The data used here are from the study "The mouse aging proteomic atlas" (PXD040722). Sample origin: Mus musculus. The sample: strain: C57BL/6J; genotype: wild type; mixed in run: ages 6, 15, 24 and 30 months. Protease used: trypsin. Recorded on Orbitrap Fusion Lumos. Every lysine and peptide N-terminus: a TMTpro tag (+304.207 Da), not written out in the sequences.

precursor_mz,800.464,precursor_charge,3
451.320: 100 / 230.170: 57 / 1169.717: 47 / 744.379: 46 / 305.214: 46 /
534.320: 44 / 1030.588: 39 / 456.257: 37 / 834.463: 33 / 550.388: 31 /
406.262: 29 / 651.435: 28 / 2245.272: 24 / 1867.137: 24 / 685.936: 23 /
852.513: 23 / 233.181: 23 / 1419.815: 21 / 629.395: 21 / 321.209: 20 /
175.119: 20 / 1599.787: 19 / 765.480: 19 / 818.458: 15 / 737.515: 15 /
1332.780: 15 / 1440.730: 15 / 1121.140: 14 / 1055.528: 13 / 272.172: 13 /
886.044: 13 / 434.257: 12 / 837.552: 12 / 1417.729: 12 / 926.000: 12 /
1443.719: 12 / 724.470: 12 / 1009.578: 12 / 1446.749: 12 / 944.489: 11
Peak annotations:
y1+ 451.320
y2+ 550.388
y3+ 651.435
y4+ 765.480
y5+ 852.513
b1+ 737.515
b5+ 1169.717
b6+ 1332.780
b7+ 1419.815
tag ion 305.214
Shortlist:
* KFVADYSQSNTVK (prob. 0.99)
Modified residues: only the fixed ones | Chemical formula: C90[13C]21H178N20[15N]6O31 | Calculated mass: 2398.3678 Da | Intensity explained: 35% | Bond coverage: 9 of 12 | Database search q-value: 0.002 | Taxon: Mus musculus | Order not shown by the fragments: F2-D5